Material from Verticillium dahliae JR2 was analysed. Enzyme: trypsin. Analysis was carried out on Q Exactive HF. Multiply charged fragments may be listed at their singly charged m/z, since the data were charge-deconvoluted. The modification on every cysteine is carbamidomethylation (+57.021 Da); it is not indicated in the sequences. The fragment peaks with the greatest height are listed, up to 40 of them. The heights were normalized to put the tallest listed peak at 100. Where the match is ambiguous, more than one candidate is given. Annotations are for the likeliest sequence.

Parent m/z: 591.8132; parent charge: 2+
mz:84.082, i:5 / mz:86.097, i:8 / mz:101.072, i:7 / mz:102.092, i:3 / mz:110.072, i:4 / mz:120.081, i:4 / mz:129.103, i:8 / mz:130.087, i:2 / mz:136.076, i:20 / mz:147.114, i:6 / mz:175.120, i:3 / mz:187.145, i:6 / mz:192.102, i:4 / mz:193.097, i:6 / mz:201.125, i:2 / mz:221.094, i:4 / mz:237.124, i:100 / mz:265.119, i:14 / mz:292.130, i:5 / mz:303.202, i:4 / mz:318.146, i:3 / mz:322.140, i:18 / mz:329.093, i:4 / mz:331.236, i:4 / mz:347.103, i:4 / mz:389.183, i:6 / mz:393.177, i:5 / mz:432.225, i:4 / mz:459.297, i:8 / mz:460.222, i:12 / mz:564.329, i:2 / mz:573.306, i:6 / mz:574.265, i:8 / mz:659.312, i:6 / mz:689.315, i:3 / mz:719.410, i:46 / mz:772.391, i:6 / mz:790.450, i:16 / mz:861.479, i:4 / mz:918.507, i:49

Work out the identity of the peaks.
y1: 147.114
y3: 331.236
y5: 459.297
y7: 719.410
y8: 790.450
y9: 861.479
y10: 918.507
b2: 265.119
b3: 322.140
b4: 393.177
y1-H2O: 129.103
y1-NH3: 130.087
a2: 237.124
int. YG-CO: 193.097
int. YG: 221.094
int. YGA: 292.130
int. PYG: 318.146
int. APYG: 389.183
int. PYGAA: 460.222
int. PYGAAI: 573.306
imm(K-NH3): 84.082
imm(L/I): 86.097
imm(Y): 136.076

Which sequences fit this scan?
TYGAAPYGAAIK (0.99)

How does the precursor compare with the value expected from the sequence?
The error is +3.2 ppm relative to the theoretical m/z of 591.8113.

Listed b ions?
b2, b3 and b4.